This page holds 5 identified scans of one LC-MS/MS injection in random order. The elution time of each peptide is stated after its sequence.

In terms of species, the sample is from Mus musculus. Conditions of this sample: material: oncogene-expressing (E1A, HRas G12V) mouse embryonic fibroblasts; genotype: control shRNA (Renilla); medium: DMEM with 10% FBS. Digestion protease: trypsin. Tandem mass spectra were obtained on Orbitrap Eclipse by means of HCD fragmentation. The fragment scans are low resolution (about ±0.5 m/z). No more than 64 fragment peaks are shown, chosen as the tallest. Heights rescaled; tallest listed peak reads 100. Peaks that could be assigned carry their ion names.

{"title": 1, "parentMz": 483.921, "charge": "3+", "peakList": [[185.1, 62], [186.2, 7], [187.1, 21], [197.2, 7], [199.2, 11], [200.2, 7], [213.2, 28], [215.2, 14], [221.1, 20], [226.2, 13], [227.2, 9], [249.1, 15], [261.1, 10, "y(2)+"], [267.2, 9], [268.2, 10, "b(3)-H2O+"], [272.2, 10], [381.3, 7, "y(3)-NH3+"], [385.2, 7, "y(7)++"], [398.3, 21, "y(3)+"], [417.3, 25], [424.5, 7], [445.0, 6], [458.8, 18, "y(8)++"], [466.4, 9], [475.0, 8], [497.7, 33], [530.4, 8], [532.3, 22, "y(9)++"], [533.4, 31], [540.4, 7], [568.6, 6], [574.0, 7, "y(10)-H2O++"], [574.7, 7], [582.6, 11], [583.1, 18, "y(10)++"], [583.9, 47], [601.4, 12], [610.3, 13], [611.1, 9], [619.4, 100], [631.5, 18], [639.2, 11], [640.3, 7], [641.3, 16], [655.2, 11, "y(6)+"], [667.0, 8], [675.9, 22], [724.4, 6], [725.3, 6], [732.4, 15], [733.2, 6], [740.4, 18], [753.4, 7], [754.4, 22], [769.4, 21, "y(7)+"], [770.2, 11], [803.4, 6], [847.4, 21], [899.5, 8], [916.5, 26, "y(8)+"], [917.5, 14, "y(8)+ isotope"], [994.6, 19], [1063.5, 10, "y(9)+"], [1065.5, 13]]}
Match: ATLTFFNSAVHNK, 99%
Eluted at 48.2 min

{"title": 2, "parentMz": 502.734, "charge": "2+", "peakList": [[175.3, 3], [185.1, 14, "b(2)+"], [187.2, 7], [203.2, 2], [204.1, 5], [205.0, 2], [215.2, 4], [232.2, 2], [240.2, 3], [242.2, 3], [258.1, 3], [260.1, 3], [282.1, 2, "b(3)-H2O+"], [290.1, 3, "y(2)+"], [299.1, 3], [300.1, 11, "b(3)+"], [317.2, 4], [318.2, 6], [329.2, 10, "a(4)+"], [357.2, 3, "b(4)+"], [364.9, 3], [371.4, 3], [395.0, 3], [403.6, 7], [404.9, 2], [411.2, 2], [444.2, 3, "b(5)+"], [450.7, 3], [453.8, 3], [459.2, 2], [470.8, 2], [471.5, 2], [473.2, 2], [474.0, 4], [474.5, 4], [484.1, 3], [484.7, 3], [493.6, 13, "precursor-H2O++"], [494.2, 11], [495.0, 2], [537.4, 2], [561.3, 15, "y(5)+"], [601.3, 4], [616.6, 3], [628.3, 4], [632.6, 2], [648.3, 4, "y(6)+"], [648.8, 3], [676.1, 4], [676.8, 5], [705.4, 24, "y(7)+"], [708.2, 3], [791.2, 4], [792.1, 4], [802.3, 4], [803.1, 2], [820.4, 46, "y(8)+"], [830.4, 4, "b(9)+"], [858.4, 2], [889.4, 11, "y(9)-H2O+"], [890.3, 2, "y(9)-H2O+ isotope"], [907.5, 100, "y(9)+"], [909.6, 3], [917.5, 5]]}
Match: PSDGSSALDR, 99%
Eluted at 14.2 min

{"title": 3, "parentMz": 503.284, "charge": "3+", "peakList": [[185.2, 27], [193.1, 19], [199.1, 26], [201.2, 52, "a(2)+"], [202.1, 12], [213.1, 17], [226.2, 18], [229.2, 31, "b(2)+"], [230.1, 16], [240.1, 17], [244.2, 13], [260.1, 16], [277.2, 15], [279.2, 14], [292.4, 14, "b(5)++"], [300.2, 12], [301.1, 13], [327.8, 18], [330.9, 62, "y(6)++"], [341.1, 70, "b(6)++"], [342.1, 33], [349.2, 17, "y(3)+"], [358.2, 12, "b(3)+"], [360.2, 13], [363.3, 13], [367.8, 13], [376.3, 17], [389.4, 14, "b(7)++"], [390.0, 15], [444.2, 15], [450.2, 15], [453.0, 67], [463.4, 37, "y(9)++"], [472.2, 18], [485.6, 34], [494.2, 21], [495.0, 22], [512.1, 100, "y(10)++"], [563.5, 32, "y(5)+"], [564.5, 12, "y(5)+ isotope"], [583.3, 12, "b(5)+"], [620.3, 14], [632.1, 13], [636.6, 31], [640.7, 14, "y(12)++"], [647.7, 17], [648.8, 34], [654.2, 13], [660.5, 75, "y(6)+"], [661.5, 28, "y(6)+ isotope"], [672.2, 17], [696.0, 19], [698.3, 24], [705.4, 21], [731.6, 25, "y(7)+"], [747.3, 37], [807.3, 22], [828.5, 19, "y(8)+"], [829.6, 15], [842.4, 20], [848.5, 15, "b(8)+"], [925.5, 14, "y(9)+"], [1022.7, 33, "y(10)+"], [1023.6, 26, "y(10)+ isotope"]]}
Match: VEEKPPPAPTITTK, 99%
Eluted at 28.8 min

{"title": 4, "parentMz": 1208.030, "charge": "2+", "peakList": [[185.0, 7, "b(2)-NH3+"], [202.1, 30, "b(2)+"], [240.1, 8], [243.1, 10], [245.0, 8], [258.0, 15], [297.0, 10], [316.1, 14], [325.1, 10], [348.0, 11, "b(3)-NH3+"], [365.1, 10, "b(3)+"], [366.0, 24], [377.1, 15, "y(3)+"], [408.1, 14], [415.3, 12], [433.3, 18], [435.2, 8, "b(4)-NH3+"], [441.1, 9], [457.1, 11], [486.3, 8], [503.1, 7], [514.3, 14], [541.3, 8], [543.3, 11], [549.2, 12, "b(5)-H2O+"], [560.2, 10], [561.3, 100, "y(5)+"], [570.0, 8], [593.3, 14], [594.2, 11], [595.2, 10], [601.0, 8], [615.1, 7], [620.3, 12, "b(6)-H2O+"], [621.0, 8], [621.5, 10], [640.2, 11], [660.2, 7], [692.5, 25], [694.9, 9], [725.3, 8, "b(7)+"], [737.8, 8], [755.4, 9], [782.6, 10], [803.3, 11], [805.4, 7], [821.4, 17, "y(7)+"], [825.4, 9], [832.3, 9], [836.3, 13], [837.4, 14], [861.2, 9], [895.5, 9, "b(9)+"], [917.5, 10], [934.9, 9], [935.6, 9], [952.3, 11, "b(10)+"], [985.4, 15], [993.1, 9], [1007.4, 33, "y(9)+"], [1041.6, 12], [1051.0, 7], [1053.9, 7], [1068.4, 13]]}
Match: SNYSDASGLGLVDEADEMPSTEK, 99%
Eluted at 74.5 min

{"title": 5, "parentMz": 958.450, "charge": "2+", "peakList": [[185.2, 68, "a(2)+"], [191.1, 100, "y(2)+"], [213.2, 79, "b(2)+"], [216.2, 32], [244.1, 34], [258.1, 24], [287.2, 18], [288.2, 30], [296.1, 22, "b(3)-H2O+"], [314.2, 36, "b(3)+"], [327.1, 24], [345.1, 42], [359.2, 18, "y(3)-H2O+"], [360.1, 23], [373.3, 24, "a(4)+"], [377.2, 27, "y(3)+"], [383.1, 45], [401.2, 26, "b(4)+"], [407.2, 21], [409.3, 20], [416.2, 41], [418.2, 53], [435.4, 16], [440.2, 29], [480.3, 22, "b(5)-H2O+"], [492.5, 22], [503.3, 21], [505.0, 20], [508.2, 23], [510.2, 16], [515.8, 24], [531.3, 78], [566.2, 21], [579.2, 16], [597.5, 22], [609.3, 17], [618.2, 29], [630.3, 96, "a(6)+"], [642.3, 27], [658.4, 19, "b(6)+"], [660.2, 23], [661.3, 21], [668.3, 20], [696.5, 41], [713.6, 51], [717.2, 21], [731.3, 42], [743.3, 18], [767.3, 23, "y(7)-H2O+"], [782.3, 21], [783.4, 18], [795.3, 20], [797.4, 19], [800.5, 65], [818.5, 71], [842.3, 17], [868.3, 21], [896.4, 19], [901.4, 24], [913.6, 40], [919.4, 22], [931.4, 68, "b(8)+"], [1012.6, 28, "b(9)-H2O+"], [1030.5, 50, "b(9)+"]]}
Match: LVTSPC[Carbamidomethyl]C[Carbamidomethyl]IVTSTYGWTA, 99%
Eluted at 91.9 min